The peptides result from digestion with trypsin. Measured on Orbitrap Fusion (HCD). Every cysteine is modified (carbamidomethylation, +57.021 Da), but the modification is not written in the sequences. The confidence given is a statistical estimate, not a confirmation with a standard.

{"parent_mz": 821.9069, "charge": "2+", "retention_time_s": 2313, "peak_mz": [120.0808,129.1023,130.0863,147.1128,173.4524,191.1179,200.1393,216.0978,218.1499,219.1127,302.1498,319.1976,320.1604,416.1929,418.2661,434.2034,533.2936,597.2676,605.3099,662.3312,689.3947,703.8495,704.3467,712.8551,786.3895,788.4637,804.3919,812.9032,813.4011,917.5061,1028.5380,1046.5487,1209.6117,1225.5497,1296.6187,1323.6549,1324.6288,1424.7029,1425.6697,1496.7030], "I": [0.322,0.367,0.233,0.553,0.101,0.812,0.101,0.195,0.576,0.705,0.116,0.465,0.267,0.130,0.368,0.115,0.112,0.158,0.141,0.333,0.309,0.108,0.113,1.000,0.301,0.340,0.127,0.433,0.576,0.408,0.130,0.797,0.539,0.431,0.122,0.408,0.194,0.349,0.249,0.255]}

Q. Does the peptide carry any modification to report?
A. No.

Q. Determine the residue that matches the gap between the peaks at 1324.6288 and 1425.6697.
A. With a residue mass of 101.0477, threonine (T) matches the gap of 101.0409.

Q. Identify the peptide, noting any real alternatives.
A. AFTNYEEVRDVTAK
ID confidence: firm

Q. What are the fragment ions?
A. 120.0808 is imm(F), 129.1023 is y(1)-H2O+, 130.0863 is y(1)-NH3+, 147.1128 is y(1)+, 191.1179 is a(2)+, 200.1393 is y(2)-H2O+, 216.0978 is internal-TN, 218.1499 is y(2)+, 219.1127 is b(2)+, 302.1498 is b(3)-H2O+, 319.1976 is y(3)+, 320.1604 is b(3)+, 416.1929 is b(4)-H2O+, 418.2661 is y(4)+, 434.2034 is b(4)+, 533.2936 is y(5)+, 597.2676 is b(5)+, 605.3099 is y(10)++, 662.3312 is y(11)++, 689.3947 is y(6)+, 703.8495 is y(12)-H2O++, 704.3467 is y(12)-NH3++, 712.8551 is y(12)++, 786.3895 is y(13)++, 788.4637 is y(7)+, 812.9032 is parent-H2O++, 813.4011 is parent-NH3++, 917.5061 is y(8)+, 1028.5380 is y(9)-H2O+, 1046.5487 is y(9)+, 1209.6117 is y(10)+, 1225.5497 is b(10)+, 1296.6187 is a(11)+, 1323.6549 is y(11)+, 1324.6288 is b(11)+, 1424.7029 is y(12)+, 1425.6697 is b(12)+, 1496.7030 is b(13)+

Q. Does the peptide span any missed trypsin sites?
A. Missed cleavages: 1; C-terminal to R9.

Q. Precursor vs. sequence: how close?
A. Computed m/z 821.9072, giving -0.4 ppm error.

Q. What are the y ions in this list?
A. y1, y2, y3, y4, y5, y6, y7, y8, y9, y10, y11, y12 and y13.